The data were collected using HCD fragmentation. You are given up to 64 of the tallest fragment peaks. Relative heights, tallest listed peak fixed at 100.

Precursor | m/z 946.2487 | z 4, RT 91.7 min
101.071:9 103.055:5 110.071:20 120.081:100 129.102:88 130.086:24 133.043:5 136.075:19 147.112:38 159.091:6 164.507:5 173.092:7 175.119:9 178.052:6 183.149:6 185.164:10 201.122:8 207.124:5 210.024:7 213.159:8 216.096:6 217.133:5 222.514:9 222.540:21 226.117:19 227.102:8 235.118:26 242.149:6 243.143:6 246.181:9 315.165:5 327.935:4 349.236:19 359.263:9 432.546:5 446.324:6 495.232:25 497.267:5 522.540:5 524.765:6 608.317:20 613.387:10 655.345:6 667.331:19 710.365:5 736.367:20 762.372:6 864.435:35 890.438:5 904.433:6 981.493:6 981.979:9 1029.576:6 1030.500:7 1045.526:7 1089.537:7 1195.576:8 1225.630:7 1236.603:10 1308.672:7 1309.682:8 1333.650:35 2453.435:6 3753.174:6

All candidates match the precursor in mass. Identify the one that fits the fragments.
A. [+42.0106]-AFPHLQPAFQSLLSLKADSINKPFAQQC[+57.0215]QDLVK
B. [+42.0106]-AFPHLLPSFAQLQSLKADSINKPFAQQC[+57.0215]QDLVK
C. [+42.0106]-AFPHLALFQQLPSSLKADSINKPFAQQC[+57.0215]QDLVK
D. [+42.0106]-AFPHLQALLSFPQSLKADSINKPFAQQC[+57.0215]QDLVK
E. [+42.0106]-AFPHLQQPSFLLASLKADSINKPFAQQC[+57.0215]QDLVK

E ([+42.0106]-AFPHLQQPSFLLASLKADSINKPFAQQC[+57.0215]QDLVK).

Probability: 0.99
Peaks accounted for: 101.071 (Q immonium), 110.071 (H immonium), 120.081 (F immonium), 129.102 (y1-H2O), 130.086 (y1-NH3), 133.043 (C(cam) immonium), 147.112 (y1), 185.164 (int(LV-CO)), 201.122 (int(SL)), 207.124 (int(PH-CO)), 213.159 (int(LV)), 226.117 (int(QP)), 235.118 (int(PH)), 242.149 (int(LQ)), 243.143 (int(NK)), 246.181 (y2), 315.165 (int(KAD)), 359.263 (y3), 495.232 (b4), 524.765 (b9++), 608.317 (b5), 667.331 (y11++), 736.367 (b6), 762.372 (y6), 864.435 (b7), 890.438 (y7), 981.493 (y17++), 1030.500 (b9-H2O), 1045.526 (y18++), 1089.537 (y9), 1195.576 (b10), 1236.603 (y10), 1308.672 (b11), 1309.682 (b11 isotope), 1333.650 (y11)